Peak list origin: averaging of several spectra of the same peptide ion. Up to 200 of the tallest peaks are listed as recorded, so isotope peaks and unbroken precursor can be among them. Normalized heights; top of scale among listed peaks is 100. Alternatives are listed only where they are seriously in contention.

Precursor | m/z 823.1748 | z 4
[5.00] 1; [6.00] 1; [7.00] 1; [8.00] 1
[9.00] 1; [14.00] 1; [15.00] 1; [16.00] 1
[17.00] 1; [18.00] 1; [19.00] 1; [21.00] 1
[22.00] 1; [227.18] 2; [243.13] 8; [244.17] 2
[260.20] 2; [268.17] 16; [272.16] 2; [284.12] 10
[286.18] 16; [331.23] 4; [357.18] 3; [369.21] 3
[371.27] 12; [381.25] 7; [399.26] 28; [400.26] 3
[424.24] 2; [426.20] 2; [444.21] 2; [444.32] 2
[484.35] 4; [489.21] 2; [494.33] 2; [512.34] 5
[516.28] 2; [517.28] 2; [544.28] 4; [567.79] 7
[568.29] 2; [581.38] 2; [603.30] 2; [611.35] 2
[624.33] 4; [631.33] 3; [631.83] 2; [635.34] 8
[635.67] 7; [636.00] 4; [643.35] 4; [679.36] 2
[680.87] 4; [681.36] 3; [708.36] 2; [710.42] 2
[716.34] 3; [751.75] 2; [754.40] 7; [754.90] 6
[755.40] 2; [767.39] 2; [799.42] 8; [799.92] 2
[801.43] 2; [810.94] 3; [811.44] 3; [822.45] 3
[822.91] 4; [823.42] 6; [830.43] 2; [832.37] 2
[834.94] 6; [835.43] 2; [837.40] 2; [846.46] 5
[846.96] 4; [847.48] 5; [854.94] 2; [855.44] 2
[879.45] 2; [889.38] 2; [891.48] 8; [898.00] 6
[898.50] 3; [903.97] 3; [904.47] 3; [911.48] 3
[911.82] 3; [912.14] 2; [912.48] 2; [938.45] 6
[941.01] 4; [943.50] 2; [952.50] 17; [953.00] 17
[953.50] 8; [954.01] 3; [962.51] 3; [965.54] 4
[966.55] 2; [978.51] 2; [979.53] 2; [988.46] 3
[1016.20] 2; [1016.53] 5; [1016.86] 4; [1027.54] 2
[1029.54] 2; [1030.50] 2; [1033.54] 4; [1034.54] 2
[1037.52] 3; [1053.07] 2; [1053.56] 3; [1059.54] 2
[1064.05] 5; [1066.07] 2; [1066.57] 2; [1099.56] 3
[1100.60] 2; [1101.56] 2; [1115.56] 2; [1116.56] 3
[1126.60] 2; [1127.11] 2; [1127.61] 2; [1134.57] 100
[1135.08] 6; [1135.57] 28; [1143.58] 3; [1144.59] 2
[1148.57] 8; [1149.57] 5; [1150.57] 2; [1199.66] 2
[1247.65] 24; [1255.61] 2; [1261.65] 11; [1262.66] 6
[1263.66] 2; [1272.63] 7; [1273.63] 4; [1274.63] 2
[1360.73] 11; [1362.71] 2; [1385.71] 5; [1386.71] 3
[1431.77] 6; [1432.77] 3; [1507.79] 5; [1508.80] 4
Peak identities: 952.50 y17^2 | 953.00 y17^2 iso1 | 268.17 int(GLP) | 1360.73 y12 | 1261.65 y11 | 284.12 int(PDA) | 1148.57 y10 | 953.50 y17^2 iso2 | 243.13 b2 | 635.34 y17^3 | 635.67 y17^3 iso1 | 754.40 y13^2 | 1262.66 y11 iso1 | 754.90 y13^2 iso1 | 1149.57 y10 iso1 | 847.48 y7 | 846.46 y15^2 | 1507.79 y13 | 1016.53 y29^3 | 331.23 y3 | 1033.54 y9 | 643.35 int(PDALFV) | 544.28 int(PDALF) | 636.00 y17^3 iso2 | 1016.86 y29^3 iso1 | 1508.80 y13 iso1 | 846.96 y15^2 iso1 | 680.87 y12^2 | 903.97 y16^2 | 904.47 y16^2 iso1 | 911.48 y26^3 | 681.36 y12^2 iso1 | 810.94 y14^2 | 954.01 y17^2 iso3 | 911.82 y26^3 iso1 | 631.33 y11^2 | 811.44 y14^2 iso1 | 962.51 y8 | 912.14 y26^3 iso2 | 1066.57 y20^2 iso1 | 755.40 y13^2 iso2 | 1034.54 y9 iso1 | 260.20 y2 | 581.38 y5 | 943.50 y17-H2O^2 | 1059.54 y30^3 | 517.28 y9^2 | 1263.66 y11 iso2 | 912.48 y26^3 iso3 | 631.83 y11^2 iso1 | 1066.07 y20^2 | 767.39 b8-H2O | 444.32 y4 | 710.42 y6 | 424.24 y7^2 | 1150.57 y10 iso2
Assignment: LEN(+0.98)SLGGIKDMGGLPDALFVIDADHEHIAIK [0.99]
Modified residues: deamidation on N3; Molecular formula: C146H233N37O47S; Explained intensity: 37%; Protein: Small ribosomal subunit protein uS2 (rpsB, P0A7V0); Location: 144-174; Taxon: Escherichia coli

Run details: The biological material was derived from Escherichia coli. Fragmentation technique: HCD.